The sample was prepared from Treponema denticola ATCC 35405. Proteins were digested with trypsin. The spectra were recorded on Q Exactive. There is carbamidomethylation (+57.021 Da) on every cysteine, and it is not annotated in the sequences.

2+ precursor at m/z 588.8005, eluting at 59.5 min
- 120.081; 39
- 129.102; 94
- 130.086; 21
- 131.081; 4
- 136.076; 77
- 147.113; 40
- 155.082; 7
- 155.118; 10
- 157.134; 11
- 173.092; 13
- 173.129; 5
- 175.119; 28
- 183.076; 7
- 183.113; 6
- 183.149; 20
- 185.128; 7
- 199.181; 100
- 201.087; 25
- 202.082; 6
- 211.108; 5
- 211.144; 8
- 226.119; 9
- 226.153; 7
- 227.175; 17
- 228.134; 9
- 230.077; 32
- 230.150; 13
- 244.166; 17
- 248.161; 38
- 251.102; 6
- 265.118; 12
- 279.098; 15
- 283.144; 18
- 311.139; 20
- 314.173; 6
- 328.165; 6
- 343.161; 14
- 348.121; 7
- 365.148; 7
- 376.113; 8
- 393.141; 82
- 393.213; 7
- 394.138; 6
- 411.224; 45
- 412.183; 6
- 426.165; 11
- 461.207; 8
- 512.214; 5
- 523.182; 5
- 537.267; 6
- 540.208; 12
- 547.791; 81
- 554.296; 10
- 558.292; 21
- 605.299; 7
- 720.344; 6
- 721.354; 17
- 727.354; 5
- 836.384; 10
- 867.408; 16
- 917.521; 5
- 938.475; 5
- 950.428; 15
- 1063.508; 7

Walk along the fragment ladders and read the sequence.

For precursor m/z 588.8005 and charge 2+: neutral mass 1175.586 Da.

Beginning at water plus a proton (19.018), read the y ions from the C-terminus:
y1 147.113: +128.095 = K
y2 248.161: +101.048 = T
y3 411.224: +163.063 = Y
y4 558.292: +147.068 = F
y5 721.354: +163.062 = Y
y6 836.384: +115.030 = D
y7 950.428: +114.044 = N
y8 1063.508: +113.080 = L/I
Subtracting the last y ion from MH+: 113.09 = L/I

It matches ILNDYFYTK, which is 1175.586 Da by calculation. Telling L from I takes more than these masses.

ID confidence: secure
Peaks accounted for:
120.08,imm(F)
129.10,y1-H2O
130.09,y1-NH3
136.08,imm(Y)
147.11,y1
199.18,a2
227.18,b2
230.15,y2-H2O
248.16,y2
343.16,LND internal
393.14,NDY internal
393.21,y3-H2O
411.22,y3
426.17,DYF internal
540.21,NDYF internal
558.29,y4
721.35,y5
836.38,y6
950.43,y7
1063.51,y8